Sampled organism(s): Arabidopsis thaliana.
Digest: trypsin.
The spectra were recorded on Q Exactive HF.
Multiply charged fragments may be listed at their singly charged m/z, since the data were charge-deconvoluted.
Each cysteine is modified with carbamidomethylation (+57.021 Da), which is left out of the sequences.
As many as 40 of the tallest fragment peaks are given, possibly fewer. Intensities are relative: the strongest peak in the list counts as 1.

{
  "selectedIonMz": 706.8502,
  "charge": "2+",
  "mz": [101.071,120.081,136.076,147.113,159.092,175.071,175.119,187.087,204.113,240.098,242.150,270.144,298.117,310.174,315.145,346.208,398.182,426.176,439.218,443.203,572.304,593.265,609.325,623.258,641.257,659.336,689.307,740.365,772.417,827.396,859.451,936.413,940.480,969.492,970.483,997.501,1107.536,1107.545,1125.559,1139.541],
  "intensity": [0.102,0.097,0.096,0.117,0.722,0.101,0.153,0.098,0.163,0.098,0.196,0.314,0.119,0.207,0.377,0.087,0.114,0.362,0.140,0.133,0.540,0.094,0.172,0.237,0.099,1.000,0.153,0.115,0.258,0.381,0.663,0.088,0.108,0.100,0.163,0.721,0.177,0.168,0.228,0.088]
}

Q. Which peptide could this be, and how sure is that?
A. {"SSIQGLSMGIEYK": "90%"}

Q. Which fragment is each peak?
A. y1 147.113 | y2 310.174 | y3 439.218 | y5 609.325 | y6 740.365 | y7 827.396 | y8 940.480 | y9 997.501 | y10 1125.559 | b2 175.071 | y10-H2O 1107.545 | b3-H2O 270.144 | Q immonium 101.071 | Y immonium 136.076

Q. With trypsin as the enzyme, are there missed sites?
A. The peptide contains none.

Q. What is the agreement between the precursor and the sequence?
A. The calculated value is m/z 706.8581, and the resulting error is -11.2 ppm.